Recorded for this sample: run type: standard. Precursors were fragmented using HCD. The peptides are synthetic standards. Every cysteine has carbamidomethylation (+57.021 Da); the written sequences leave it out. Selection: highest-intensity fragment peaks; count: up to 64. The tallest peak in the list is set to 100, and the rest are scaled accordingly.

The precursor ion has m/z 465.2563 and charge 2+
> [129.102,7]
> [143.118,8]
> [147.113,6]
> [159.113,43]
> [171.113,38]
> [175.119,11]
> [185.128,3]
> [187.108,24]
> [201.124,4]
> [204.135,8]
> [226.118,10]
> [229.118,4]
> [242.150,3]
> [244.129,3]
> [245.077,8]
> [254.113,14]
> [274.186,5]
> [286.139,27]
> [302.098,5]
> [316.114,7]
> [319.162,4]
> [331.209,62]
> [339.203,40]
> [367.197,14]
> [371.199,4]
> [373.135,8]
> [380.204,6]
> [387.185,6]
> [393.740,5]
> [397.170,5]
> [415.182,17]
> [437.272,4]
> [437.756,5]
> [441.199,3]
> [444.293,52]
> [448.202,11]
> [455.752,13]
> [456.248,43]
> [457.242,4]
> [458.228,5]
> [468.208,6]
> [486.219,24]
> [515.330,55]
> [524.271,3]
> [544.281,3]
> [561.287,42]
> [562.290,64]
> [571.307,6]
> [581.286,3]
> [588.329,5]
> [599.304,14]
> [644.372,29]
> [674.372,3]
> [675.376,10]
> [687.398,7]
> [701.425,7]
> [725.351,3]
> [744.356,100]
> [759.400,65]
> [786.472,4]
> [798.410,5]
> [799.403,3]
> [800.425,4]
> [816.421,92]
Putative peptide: LGDEAIGVR, probability 99%
Molecular formula: C39H68N12O14
Mass error: +0.3 ppm
Intensity explained: 56%
Backbone bonds with an ion: 8 of 8
Order not shown by the fragments: none
Assignments:
> [129.102,7] unassigned
> [143.118,8] a2
> [147.113,6] unassigned
> [159.113,43] unassigned
> [171.113,38] b2
> [175.119,11] y1
> [185.128,3] int(AI)
> [187.108,24] unassigned
> [201.124,4] unassigned
> [204.135,8] unassigned
> [226.118,10] unassigned
> [229.118,4] unassigned
> [242.150,3] int(AIG)
> [244.129,3] unassigned
> [245.077,8] int(DE)
> [254.113,14] unassigned
> [274.186,5] y2
> [286.139,27] b3
> [302.098,5] int(GDE)
> [316.114,7] int(DEA)
> [319.162,4] unassigned
> [331.209,62] y3
> [339.203,40] unassigned
> [367.197,14] unassigned
> [371.199,4] y7-H2O^2
> [373.135,8] int(GDEA)
> [380.204,6] y7^2
> [387.185,6] a4
> [393.740,5] unassigned
> [397.170,5] b4-H2O
> [415.182,17] b4
> [437.272,4] unassigned
> [437.756,5] unassigned
> [441.199,3] unassigned
> [444.293,52] y4
> [448.202,11] unassigned
> [455.752,13] unassigned
> [456.248,43] precursor-H2O^2
> [457.242,4] unassigned
> [458.228,5] unassigned
> [468.208,6] b5-H2O
> [486.219,24] b5
> [515.330,55] y5
> [524.271,3] unassigned
> [544.281,3] unassigned
> [561.287,42] unassigned
> [562.290,64] unassigned
> [571.307,6] a6
> [581.286,3] unassigned
> [588.329,5] unassigned
> [599.304,14] b6
> [644.372,29] y6
> [674.372,3] unassigned
> [675.376,10] unassigned
> [687.398,7] unassigned
> [701.425,7] unassigned
> [725.351,3] unassigned
> [744.356,100] unassigned
> [759.400,65] y7
> [786.472,4] unassigned
> [798.410,5] y8-H2O
> [799.403,3] unassigned
> [800.425,4] unassigned
> [816.421,92] y8